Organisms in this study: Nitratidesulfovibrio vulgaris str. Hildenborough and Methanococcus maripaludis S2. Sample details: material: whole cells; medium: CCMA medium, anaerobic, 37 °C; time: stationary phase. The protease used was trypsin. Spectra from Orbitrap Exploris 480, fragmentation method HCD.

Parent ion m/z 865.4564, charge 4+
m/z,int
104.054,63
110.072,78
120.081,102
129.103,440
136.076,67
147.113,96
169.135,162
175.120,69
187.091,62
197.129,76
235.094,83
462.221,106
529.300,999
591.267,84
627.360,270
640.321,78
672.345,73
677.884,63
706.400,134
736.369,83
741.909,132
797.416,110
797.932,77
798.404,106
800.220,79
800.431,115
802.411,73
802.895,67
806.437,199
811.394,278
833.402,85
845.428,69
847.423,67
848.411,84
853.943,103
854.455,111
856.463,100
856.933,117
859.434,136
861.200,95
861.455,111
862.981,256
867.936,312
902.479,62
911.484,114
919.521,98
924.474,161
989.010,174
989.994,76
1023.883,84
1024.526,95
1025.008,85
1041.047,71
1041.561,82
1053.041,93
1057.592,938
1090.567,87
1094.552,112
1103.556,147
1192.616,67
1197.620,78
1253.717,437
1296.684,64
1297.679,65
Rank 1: MMKAEELNKGFVNEIIEAGTPVPGEKEVASLK
Estimated confidence: probable, 90%
Modifications: none
Formula: C152H252N38O49S2
Calculated monoisotopic mass: 3457.7837 Da
Mass error: +3.7 ppm
Intensity explained: 75%
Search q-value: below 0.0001
Order taken from the database: M1-A4, E6-L7, N8-F11, N13-E14, P21-V22, P23-L31
Peaks accounted for:
y1 +K	147.113
y10	1057.592
y10(2+)	529.300
y12 +PV	1253.717
y12(2+)	627.360
y13(2+) +T	677.884
y14(2+) +G	706.400
y15(2+) +A	741.909
y16(2+) +E	806.437
y17(2+) +I	862.981
y18(2+) +I	919.521
y20(2+) +NE	1041.047
b4	462.221
b5 +E	591.267
b7 +EL	833.402
b11(2+)	640.321
b14(2+) +VNE	811.394
b15(2+) +I	867.936
b16(2+) +I	924.474
b17(2+) +E	989.010
b18(2+) +A	1024.526
b19(2+) +G	1053.041
b20(2+) +T	1103.556
y1-H2O	129.103
y16-NH3(2+)	797.932
y17-NH3(2+)	854.455
b3-H2O(2+)	187.091
b15-NH3(2+)	859.434
b20-H2O(2+)	1094.552
a2	235.094
p-NH3(4+)	861.200
internal PV-CO	169.135
internal PV	197.129
imm(M)	104.054
imm(F)	120.081
p-NH3(4+) isotope	861.455